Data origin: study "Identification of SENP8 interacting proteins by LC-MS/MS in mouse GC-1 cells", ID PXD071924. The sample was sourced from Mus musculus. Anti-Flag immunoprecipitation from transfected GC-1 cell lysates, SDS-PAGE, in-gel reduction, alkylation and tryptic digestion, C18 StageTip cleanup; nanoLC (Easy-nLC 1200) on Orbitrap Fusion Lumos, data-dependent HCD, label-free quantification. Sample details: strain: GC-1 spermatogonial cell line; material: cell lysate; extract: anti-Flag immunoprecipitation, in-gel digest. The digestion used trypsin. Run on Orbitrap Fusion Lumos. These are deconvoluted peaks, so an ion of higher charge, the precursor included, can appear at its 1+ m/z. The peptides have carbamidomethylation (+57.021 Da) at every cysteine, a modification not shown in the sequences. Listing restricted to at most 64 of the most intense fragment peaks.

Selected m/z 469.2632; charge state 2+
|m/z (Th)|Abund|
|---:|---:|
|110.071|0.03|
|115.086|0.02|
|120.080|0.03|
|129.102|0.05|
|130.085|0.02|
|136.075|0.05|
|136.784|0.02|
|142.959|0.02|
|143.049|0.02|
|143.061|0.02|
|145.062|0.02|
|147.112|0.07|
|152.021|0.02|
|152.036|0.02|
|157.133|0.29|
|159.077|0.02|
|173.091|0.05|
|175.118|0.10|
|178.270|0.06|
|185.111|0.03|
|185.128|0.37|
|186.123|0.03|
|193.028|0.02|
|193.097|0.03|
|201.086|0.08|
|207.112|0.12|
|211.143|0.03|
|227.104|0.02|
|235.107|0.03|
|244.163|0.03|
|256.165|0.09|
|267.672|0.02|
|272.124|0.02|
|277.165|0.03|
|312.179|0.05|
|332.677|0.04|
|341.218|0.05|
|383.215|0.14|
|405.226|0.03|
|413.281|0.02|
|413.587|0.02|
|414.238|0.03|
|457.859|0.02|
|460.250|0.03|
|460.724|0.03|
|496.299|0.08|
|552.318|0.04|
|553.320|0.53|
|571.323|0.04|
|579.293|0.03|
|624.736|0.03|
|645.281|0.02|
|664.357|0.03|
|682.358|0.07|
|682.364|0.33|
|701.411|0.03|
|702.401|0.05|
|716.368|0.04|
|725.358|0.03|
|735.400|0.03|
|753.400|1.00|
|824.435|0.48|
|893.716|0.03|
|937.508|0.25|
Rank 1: LAAEGLAHR
Estimated confidence: near certain
Molecular formula: C40H68N14O12; Mass error: -2.4 ppm; Matched intensity: 68%; Bond coverage: 8 of 8; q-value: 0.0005; Protein's organism: Mus musculus; Precursor neutral mass: 936.512 Da
Ions assigned: {"175.118": "y1", "312.179": "y2", "383.215": "y3", "496.299": "y4", "553.320": "y5", "277.165": "y5 2+", "682.364": "y6", "753.400": "y7", "824.435": "y8", "185.128": "b2", "256.165": "b3", "664.357": "y6-H2O", "332.677": "y6-H2O 2+", "157.133": "a2", "173.091": "internal AE-CO", "201.086": "internal AE", "272.124": "internal AAE", "110.071": "imm(H)"}